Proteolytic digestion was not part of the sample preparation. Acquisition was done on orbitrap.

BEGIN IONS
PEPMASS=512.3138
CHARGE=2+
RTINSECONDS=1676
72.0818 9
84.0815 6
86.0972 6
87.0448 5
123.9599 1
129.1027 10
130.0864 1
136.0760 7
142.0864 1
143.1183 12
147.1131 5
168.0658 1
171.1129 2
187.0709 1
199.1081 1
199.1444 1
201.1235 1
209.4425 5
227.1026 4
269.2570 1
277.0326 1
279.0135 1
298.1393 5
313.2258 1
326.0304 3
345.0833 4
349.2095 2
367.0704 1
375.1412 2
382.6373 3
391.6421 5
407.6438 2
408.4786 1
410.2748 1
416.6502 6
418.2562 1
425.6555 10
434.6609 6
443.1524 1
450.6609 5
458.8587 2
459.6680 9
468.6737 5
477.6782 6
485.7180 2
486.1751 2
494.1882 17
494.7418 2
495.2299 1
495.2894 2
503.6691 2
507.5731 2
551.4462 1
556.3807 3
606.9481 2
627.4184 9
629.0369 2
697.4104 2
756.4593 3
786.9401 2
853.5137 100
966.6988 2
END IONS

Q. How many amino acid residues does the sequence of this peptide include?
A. Residues: 10.

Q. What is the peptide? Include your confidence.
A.
  AVPEAPIAKK (99%)

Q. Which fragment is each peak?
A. 72.08 imm. V, 84.08 imm. K-NH3, 86.10 imm. L/I, 129.10 y1-H2O, 130.09 y1-NH3, 143.12 a2, 147.11 y1, 171.11 b2, 199.11 int PE-CO, 227.10 int PE, 298.14 int PEA, 313.23 int IAK, 410.27 int PIAK, 418.26 y8-H2O++, 556.38 y5, 627.42 y6, 756.46 y7, 853.51 y8

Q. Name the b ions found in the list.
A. b2.

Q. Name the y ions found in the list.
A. y1, y5, y6, y7 and y8.